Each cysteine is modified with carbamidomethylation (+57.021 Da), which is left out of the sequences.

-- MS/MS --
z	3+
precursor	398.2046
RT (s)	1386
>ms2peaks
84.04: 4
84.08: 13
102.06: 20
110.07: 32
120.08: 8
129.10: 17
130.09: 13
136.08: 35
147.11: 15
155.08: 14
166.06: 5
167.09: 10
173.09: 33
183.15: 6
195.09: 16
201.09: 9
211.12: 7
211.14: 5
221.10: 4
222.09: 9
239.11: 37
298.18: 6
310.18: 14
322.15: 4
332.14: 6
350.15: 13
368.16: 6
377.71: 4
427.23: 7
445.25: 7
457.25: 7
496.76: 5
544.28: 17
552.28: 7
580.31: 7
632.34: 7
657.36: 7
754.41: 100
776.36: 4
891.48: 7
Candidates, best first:
1. AETHPLSFYK (99%)
Chemical formula: C56H81N13O16; Calculated mass: 1191.5924 Da; Error: -0.4 ppm; Matched intensity: 84%; Bonds covered: 8 of 9; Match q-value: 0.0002; From protein: PWWP domain-containing protein (SMACR_04341, A0A8S9A1I4); Protein positions: 282-291; Taxon: Sordaria macrospora; Neutral mass: 1191.592 Da; Specificity: one end was not made by the enzyme; Stretches of unproven order: A1-E2
Peak identities:
754.41 y6+
239.11 internal TH
136.08 immonium Y
173.09 a2+
110.07 immonium H
102.06 immonium E
129.10 y1-H2O+
544.28 y4+
147.11 y1+
310.18 y2+
130.09 y1-NH3+
350.15 internal ETH-H2O
84.08 immonium K-NH3
201.09 b2+
120.08 immonium F
445.25 internal PLSF
657.36 y5+
211.12 internal TH-CO
457.25 y3+
552.28 y9-H2O++
891.48 y7+
298.18 internal PLS
183.15 internal PL-CO
368.16 internal ETH
211.14 internal PL
496.76 y8++
221.10 internal TH-H2O
84.04 immonium E-H2O
377.71 y6++

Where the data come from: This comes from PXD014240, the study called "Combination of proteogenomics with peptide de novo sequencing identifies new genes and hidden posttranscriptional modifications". Species: Sordaria macrospora. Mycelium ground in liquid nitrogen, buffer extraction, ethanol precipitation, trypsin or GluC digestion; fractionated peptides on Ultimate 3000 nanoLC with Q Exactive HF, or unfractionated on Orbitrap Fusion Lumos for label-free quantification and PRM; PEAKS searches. Conditions of this sample: strain: R19027 (wild type); genotype: wild type; genome: PRJNA391581; material: mycelium; time: 7 days; medium: BMM liquid medium; method: trypsin digestion, pH 8. The protease here was trypsin.